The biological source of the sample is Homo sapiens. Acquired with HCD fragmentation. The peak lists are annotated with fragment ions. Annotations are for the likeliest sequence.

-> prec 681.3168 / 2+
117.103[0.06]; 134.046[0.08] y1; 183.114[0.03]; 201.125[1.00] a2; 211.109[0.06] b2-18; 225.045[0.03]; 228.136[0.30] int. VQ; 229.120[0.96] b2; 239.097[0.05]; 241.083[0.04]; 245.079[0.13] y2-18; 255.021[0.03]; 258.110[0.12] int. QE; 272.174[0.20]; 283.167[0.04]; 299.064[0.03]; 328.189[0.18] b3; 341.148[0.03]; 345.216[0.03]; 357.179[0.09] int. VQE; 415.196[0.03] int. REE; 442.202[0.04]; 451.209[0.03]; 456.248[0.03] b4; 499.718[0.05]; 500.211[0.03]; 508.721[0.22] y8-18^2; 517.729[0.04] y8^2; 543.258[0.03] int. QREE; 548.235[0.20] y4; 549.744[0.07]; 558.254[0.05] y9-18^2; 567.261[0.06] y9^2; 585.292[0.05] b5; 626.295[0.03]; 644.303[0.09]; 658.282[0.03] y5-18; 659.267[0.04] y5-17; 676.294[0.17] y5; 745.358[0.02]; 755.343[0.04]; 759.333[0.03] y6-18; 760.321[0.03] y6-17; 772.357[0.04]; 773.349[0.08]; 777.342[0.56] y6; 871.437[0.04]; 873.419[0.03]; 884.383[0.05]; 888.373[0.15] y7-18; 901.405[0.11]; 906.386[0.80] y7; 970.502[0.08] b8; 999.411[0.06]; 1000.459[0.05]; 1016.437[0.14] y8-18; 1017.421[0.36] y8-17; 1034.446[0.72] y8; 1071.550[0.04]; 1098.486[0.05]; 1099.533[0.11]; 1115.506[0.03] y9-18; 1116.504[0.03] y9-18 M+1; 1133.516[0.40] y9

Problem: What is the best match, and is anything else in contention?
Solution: {"DIVQETQREED": 0.99}

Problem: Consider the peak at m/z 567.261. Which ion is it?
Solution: At m/z 567.261 the ion is y9^2, which denotes the last 9 residues (VQETQREED), charge 2+.

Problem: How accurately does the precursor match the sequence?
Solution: The m/z calculates to 681.3126, so the error is +6.2 ppm.

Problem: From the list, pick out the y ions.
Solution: y1, y4, y5, y6, y7, y8 and y9.

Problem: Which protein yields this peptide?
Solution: Mitotic interactor and substrate of PLK1 (MISP, Q8IVT2), residues 354 to 364.